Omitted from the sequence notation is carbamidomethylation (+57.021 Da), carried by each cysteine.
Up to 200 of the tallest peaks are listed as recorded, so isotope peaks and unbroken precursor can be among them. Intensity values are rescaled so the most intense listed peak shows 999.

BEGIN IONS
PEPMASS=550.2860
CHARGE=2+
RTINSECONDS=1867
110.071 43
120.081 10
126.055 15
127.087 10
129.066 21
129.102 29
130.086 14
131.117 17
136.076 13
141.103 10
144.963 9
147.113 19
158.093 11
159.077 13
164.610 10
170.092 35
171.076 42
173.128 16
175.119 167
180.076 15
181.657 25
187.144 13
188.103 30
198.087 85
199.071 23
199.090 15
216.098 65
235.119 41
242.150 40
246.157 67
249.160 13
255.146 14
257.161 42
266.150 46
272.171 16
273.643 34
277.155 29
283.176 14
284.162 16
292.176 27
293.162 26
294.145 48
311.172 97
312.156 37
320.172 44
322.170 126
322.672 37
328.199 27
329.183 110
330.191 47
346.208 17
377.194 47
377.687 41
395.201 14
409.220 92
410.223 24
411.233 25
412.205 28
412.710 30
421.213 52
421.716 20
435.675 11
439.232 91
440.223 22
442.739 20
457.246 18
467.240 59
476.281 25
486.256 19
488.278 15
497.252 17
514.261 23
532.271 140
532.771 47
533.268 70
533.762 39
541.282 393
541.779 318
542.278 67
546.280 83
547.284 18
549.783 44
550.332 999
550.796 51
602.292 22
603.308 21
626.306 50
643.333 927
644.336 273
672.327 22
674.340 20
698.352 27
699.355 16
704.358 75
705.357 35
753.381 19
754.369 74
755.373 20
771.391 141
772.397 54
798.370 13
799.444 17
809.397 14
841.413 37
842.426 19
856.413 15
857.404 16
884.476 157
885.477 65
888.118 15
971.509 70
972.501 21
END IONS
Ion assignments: [(175.12, "y_1"), (246.16, "y_2"), (409.22, "y_3"), (546.28, "y_4"), (273.64, "y_4++"), (643.33, "y_5"), (322.17, "y_5++"), (771.39, "y_6"), (884.48, "y_7"), (442.74, "y_7++"), (971.51, "y_8"), (486.26, "y_8++"), (216.10, "b_2"), (329.18, "b_3"), (457.25, "b_4"), (158.09, "y_1-NH3"), (626.31, "y_5-NH3"), (754.37, "y_6-NH3"), (377.69, "y_6-NH3++"), (198.09, "b_2-H2O"), (199.07, "b_2-NH3"), (311.17, "b_3-H2O"), (312.16, "b_3-NH3"), (439.23, "b_4-H2O"), (188.10, "a_2"), (541.28, "precursor-H2O++"), (235.12, "internal PH"), (242.15, "internal LQ"), (110.07, "Imm-H"), (136.08, "Imm-Y"), (199.09, "b_2-H2O iso1"), (322.67, "y_5++ iso1"), (410.22, "y_3 iso1"), (541.78, "precursor-H2O++ iso1"), (542.28, "precursor-H2O++ iso2"), (547.28, "y_4 iso1"), (644.34, "y_5 iso1"), (755.37, "y_6-NH3 iso1"), (772.40, "y_6 iso1"), (885.48, "y_7 iso1")]
Rank 1: QSLQPHYAR
Conf.: 0.99
Molecular formula: C48H74N16O14; Calculated monoisotopic mass: 1098.5570 Da; Error: +0.4 ppm; Matched intensity: 58%; Cleavages seen: 8 of 8; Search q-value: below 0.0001; Source protein: Cyclopropane mycolic acid synthase MmaA2 (mmaA2, Q79FX6); Protein positions: 226-234; Protein's organism: Mycobacterium tuberculosis; Neutral mass: 1098.557 Da; Order taken from the database: none

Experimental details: Material from Mycobacterium tuberculosis H37Rv was analysed. The protease here was trypsin. Analysis was carried out on Orbitrap Eclipse.